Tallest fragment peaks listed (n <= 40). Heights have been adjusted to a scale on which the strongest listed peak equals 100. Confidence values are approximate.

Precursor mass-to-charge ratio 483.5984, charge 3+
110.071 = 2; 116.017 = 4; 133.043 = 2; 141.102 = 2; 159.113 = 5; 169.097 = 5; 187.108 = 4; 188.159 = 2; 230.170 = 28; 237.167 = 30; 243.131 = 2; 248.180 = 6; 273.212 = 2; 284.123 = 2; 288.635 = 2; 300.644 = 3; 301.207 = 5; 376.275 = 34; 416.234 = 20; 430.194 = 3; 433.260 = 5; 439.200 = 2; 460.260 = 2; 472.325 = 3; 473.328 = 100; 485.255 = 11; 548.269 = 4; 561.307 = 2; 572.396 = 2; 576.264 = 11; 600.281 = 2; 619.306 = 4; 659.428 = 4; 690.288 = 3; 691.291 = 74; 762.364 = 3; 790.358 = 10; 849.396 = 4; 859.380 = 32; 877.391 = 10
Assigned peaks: {"y1 +K(tmt)": 376.275, "y2 +P": 473.328, "y2^2": 237.167, "y3 +V": 572.396, "y4 +S": 659.428, "b1 +(tmt)-A": 301.207, "b2 +D": 416.234, "b3 +C(cam)": 576.264, "b4 +D": 691.291, "b5 +V": 790.358, "b6 +S": 877.391, "b6-H2O": 859.380, "a1": 273.212, "a3": 548.269, "a5": 762.364, "a6": 849.396, "int. VS-CO": 159.113, "int. VS-H2O": 169.097, "int. VS": 187.108, "immonium C(cam)": 133.043, "cleaved tag": 230.170}
Top hit: (tmt)-ADC(cam)DVSVPK(tmt), 0.99
Modifications: a TMT 6/10/11-plex tag on the N-terminus, carbamidomethylation on C3 and a TMT 6/10/11-plex tag on K9 | Formula: C56[13C]8H107N13[15N]2O20S | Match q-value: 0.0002 | Precursor neutral mass: 1447.773 Da

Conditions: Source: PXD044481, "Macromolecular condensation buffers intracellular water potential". The sample was prepared from Mus musculus. Proteolytic enzyme: trypsin. The instrument in this experiment was Q Exactive; ions were fragmented by HCD.